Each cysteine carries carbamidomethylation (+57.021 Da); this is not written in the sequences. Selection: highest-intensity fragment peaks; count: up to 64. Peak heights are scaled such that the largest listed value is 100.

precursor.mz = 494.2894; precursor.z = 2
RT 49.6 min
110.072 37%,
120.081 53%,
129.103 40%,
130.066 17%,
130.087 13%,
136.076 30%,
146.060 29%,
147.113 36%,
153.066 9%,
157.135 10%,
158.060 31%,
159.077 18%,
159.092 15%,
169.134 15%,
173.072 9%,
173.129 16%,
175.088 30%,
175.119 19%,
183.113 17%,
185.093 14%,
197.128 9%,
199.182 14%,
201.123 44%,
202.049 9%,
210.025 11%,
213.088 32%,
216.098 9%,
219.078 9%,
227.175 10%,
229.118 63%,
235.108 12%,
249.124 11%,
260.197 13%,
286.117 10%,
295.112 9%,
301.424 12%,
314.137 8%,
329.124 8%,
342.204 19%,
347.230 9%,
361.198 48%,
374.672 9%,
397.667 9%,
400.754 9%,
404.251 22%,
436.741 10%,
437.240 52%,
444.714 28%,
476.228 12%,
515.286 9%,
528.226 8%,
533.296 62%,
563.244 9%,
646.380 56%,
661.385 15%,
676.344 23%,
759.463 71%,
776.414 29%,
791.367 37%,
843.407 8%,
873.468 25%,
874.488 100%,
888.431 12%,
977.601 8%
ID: IDLIEGSLK
Estimated confidence: confident, 99%
Modifications: none
Molecular formula: C44H78N10O15
Mass error: -0.6 ppm
Intensity explained: 38%
Bond coverage: 8 of 8
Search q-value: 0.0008
Organism: Danio rerio
What each peak is:
* 147.113 = y1
* 260.197 = y2
* 347.230 = y3
* 404.251 = y4
* 533.296 = y5
* 646.380 = y6
* 759.463 = y7
* 874.488 = y8
* 229.118 = b2
* 342.204 = b3
* 129.103 = y1-H2O
* 130.087 = y1-NH3
* 515.286 = y5-H2O
* 201.123 = a2

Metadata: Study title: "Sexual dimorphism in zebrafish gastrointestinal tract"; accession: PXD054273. Derived from Danio rerio. Conditions of this sample: material: gastrointestinal tract. Proteins were digested with trypsin. Fragmentation was carried out by HCD, with Q Exactive HF as the instrument.